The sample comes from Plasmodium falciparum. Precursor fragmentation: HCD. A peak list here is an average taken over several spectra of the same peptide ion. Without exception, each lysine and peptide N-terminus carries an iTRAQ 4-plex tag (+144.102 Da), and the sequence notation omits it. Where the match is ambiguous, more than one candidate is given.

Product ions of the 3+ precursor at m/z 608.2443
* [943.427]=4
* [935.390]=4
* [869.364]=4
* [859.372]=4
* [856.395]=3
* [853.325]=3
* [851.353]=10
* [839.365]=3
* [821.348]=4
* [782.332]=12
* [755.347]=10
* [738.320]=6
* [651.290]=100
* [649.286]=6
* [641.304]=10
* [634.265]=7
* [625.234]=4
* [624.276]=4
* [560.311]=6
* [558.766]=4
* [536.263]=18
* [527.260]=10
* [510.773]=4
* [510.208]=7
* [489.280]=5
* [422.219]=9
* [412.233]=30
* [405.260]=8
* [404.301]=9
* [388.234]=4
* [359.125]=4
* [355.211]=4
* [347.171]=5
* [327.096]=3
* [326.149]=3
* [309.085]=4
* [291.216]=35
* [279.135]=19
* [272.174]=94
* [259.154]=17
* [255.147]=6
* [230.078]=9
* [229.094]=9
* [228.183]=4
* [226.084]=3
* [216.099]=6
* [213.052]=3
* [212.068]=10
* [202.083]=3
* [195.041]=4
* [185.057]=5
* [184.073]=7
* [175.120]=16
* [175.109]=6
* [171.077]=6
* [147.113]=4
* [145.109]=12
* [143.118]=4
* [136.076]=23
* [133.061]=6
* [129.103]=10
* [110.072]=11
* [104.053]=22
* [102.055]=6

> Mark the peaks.
104.05 imm M | 136.08 imm Y | 145.11 cleaved tag | 175.12 y_1 | 202.08 ND-CO internal | 216.10 TN internal | 229.09 NN internal | 230.08 ND internal | 255.15 y_2-NH3 | 259.15 b_1 | 272.17 y_2 | 355.21 y_3-H3PO4 | 412.23 y_4-H3PO4 | 422.22 b_2 | 510.21 y_4 | 527.26 y_5-H3PO4 | 536.26 b_3 | 625.23 y_5 | 634.27 b_4-NH3 | 641.30 y_6-H3PO4 | 651.29 b_4 | 755.35 y_7-H3PO4 | 782.33 b_5 | 851.35 b_6-H2O | 853.33 y_7 | 856.40 y_8-H3PO4 | 869.36 b_6 | 943.43 y_9-H3PO4

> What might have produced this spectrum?
NYNDMSTNNDGT[+79.9663]PR, secure, 99%